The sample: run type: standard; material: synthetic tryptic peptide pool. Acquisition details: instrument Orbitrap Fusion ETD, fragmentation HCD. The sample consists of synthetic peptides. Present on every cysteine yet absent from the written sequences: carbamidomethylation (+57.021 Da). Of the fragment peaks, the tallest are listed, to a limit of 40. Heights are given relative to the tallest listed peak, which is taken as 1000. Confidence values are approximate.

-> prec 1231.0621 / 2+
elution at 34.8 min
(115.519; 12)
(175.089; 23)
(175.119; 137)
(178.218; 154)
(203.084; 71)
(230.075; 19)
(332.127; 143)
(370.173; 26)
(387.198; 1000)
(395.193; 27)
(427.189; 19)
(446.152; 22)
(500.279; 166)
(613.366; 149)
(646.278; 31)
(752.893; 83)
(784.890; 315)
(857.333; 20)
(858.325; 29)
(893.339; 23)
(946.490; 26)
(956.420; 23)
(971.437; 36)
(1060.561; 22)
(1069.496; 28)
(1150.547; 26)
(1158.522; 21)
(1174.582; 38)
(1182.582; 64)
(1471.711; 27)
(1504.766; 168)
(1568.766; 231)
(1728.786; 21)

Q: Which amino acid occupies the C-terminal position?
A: The residue is arginine (R).

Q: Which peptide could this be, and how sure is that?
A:
1. AMEINSSCPPAENNM[+15.9949]SVLIPDR [0.99]

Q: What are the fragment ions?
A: y_1 = 175.119; y_3 = 387.198; y_4 = 500.279; y_5 = 613.366; y_8 = 946.490; y_9 = 1060.561; y_10 = 1174.582; y_13 = 1471.711; y_14 = 1568.766; y_14^2+ = 784.890; y_15 = 1728.786; b_2 = 203.084; b_3 = 332.127; b_6 = 646.278; b_8 = 893.339; y_3-NH3 = 370.173; y_14-CH4SO = 1504.766; y_14-CH4SO^2+ = 752.893; b_4-H2O = 427.189; a_2 = 175.089; int(PPAE) = 395.193

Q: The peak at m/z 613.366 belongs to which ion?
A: The annotation at m/z 613.366 is y_5, which stands for the last 5 residues (LIPDR), charge 1+.

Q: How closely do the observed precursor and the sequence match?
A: Using the theoretical m/z of 1231.0614, one obtains an error of +0.5 ppm.

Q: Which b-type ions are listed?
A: b2, b3, b6 and b8.